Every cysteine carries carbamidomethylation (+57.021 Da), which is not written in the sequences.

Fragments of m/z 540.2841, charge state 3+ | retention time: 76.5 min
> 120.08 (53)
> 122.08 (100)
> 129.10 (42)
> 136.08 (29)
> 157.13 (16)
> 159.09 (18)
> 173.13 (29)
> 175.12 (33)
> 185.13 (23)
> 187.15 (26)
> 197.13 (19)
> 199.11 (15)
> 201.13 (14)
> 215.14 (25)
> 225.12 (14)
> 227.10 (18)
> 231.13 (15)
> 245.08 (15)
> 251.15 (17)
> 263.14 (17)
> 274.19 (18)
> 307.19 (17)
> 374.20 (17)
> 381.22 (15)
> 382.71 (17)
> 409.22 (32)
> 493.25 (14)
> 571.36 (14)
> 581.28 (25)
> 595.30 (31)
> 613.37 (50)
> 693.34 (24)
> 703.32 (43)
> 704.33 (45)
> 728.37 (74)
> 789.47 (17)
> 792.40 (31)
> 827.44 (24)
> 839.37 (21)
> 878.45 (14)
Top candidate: KHPSENVVFAEFSK
Est. probability: 90%
Runners-up: nothing close
Modified residues: none
Molecular formula: C74H111N19O22
Theoretical neutral mass: 1617.8151 Da
Matched intensity: 24%
Peak annotations: 381.22 [y3] | 728.37 [y6] | 827.44 [y7] | 693.34 [b6] | 792.40 [b7] | 129.10 [y1-H2O] | 120.08 [imm(F)]

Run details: Species listed for the study: Ixodes scapularis and Oryctolagus cuniculus. Recorded for this sample: extract: urea protein extract, trypsin digest. Digestion: trypsin. Analysis was carried out on Q Exactive HF.